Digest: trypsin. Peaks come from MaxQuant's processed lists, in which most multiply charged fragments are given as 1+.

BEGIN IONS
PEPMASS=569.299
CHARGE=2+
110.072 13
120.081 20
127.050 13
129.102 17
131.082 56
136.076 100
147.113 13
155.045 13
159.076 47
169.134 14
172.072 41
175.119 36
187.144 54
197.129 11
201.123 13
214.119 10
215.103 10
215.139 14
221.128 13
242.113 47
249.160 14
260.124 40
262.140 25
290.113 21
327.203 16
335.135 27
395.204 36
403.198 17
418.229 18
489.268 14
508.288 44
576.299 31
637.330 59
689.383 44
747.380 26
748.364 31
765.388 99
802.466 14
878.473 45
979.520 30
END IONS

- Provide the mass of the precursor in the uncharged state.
  (m/z − 1.00728) × 2 = 1136.583 Da.

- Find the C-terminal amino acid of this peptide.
  Arginine, i.e. R.

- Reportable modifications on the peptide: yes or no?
  No, nothing to report.

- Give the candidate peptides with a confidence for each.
  SATLQELGYR
Confidence: 0.99

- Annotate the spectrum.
  y1 +R at 175.12, y3 +GY at 395.20, y4 +L at 508.29, y5 +E at 637.33, y6 +Q at 765.39, y7 +L at 878.47, y8 +T at 979.52, b2 +SA at 159.08, b3 +T at 260.12, y6-H2O at 747.38, y6-NH3 at 748.36, b3-H2O at 242.11, a2 at 131.08, internal TL-CO at 187.14, internal TL-H2O at 197.13, internal TL at 215.14, Imm-Y at 136.08

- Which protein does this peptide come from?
  SFRICE_018313 (SFRICE_018313, A0A2H1WZU7, Spodoptera frugiperda), residues 29 to 38 (other genes whose proteins hold it: 1).

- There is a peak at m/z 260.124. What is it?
  m/z 260.124 is b3: the first 3 residues (SAT), charge 1+.

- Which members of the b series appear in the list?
  b2 and b3.